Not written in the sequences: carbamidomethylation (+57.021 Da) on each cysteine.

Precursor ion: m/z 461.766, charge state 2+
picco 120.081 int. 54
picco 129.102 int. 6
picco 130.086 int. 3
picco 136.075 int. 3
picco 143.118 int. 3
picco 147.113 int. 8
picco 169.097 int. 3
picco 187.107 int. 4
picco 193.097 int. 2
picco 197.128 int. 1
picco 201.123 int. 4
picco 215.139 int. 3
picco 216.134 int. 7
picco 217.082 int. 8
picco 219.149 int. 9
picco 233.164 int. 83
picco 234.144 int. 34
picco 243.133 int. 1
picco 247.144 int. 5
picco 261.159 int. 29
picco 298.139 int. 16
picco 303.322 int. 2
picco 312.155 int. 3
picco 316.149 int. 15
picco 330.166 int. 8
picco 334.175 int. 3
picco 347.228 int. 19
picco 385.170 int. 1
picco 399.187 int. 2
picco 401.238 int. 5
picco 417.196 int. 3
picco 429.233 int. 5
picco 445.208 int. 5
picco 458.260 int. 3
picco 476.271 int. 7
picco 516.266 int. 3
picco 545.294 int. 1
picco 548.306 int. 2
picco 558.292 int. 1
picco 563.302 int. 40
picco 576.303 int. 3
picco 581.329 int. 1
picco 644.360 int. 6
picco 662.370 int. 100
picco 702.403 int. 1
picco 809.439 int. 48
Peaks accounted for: no ion series assigned
Suggested sequence: unknown

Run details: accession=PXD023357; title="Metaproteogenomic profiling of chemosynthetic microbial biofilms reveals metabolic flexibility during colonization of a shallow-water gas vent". Proteins extracted in Laemmli buffer with DTT, sonication, 95 °C, then urea; SDS-PAGE in-gel tryptic digest; label-free nanoLC-MS/MS on C18 with Q Exactive HF, data-dependent top-20 HCD; X!Tandem search against metagenomes. Sample details: organism: microbial mat metagenome (Epsilon- and Gammaproteobacteria); material: filamentous microbial biofilm; setting: shallow-water marine gas vent, about 3 m depth; extract: total protein, Laemmli buffer and urea, in-gel trypsin digest; method: label-free nanoLC-MS/MS, C18, Q Exactive HF, data-dependent acquisition. Enzyme: trypsin.